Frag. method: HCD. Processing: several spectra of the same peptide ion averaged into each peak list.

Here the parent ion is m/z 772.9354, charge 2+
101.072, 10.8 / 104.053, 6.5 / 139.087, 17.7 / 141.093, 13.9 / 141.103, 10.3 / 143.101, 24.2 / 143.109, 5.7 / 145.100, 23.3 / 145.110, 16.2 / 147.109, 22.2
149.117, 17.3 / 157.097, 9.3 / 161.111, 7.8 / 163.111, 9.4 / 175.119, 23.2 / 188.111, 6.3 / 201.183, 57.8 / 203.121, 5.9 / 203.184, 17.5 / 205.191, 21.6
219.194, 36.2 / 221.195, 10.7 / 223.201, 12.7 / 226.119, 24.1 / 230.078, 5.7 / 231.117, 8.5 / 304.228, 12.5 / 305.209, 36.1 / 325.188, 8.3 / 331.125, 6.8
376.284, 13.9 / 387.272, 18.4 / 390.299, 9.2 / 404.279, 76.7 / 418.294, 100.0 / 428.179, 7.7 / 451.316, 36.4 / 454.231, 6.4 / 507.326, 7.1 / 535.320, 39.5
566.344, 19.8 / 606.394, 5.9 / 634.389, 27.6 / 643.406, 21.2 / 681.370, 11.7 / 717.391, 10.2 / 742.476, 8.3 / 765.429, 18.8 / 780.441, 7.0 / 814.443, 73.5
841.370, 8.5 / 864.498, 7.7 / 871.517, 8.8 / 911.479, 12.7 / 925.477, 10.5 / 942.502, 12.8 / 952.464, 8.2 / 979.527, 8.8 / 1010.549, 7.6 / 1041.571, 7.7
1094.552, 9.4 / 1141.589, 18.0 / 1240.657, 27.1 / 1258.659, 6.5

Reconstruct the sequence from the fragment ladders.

Precursor m/z 772.9354, charge 2+, neutral mass 1543.856 Da.

Here is the y series, read from the C-terminus and starting from water plus a proton (19.018):
y1 451.316: +432.298 = K(+304.21)
y2 566.344: +115.028 = D
y3 681.370: +115.026 = D
y4 780.441: +99.071 = V
y5 911.479: +131.038 = M
y6 1010.549: +99.070 = V
y7 1141.589: +131.040 = M
From the last y ion to the whole peptide (MH+): 403.27 = V with the terminal +304.21

b-ion series, N-terminus onward, starting at 1.007 (a proton):
b1 404.279: +403.272 = V with the terminal +304.21
b2 535.320: +131.041 = M
b3 634.389: +99.069 = V
b4 765.429: +131.040 = M
b5 864.498: +99.069 = V
b6 979.527: +115.029 = D
b7 1094.552: +115.025 = D
What is left from the last b ion to MH+ less water: 432.30 = K(+304.21)

Match: [iTRAQ8plex]-VMVMVDDK[iTRAQ8plex], calculated mass 1543.856 Da.

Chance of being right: 0.99
Fragment assignments: 451.316 (y(1)), 566.344 (y(2)), 681.370 (y(3)), 780.441 (y(4)), 911.479 (y(5)), 1010.549 (y(6)), 1141.589 (y(7)), 404.279 (b(1)), 535.320 (b(2)), 634.389 (b(3)), 765.429 (b(4)), 864.498 (b(5)), 979.527 (b(6)), 1094.552 (b(7)), 376.284 (a(1)), 507.326 (a(2)), 606.394 (a(3)), 104.053 (immonium M), 305.209 (whole tag)